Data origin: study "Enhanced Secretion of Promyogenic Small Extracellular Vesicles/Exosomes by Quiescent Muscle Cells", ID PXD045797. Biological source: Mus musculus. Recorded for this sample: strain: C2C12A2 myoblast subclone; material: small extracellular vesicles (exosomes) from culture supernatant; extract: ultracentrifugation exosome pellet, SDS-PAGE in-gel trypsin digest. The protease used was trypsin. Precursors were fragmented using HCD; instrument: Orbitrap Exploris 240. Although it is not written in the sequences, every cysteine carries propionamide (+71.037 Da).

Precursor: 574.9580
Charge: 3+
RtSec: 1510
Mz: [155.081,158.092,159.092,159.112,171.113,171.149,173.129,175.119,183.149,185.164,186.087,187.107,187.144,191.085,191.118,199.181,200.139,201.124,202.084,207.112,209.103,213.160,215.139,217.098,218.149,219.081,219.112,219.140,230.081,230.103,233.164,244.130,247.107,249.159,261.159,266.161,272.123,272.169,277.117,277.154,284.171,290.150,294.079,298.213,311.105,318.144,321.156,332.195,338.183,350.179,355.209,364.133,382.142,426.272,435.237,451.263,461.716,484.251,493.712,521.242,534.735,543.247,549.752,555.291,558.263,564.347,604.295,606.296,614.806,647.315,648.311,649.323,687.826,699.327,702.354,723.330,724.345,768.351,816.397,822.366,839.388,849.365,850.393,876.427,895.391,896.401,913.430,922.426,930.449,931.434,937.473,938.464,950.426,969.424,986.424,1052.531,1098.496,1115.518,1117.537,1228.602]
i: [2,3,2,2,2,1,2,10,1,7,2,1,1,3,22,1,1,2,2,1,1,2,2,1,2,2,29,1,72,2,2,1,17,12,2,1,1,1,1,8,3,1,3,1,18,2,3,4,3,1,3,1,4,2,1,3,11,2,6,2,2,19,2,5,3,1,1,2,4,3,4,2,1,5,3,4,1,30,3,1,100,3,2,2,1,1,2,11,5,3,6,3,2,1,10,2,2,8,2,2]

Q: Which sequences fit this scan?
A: AFLYLGQNNFAEAHK
Assignment confidence: 99%

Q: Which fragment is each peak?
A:
284.171	y2
355.209	y3
484.251	y4
555.291	y5
702.354	y6
816.397	y7
1115.518	y10
558.263	y10++
1228.602	y11
614.806	y11++
219.112	b2
332.195	b3
266.161	y2-H2O
338.183	y3-NH3
521.242	y9-NH3++
1098.496	y10-NH3
549.752	y10-NH3++
606.296	y11-NH3++
687.826	y12-NH3++
191.118	a2